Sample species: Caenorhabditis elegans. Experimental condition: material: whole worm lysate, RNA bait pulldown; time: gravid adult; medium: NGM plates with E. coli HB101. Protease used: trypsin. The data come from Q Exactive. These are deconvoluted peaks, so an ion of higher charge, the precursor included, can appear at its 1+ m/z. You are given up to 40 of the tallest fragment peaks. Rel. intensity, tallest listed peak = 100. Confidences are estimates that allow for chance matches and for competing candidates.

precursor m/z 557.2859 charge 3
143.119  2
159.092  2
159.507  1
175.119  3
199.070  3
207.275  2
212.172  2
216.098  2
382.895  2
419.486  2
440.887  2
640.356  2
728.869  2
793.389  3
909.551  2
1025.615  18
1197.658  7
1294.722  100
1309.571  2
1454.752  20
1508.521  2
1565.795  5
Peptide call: NTC[+57.0215]PGDVSALRPGGIR, probability 90%
PTMs: carbamidomethylation on C3
Error: -0.4 ppm
Intensity explained: 83%
Bond coverage: 5 of 15
Neutral mass: 1668.836 Da
Identified fragments:
143.119  2 [none]
159.092  2 [none]
159.507  1 [none]
175.119  3 [y1]
199.070  3 [b2-NH3]
207.275  2 [none]
212.172  2 [none]
216.098  2 [b2]
382.895  2 [none]
419.486  2 [none]
440.887  2 [none]
640.356  2 [none]
728.869  2 [none]
793.389  3 [none]
909.551  2 [none]
1025.615  18 [y10]
1197.658  7 [y12]
1294.722  100 [y13]
1309.571  2 [none]
1454.752  20 [y14]
1508.521  2 [none]
1565.795  5 [none]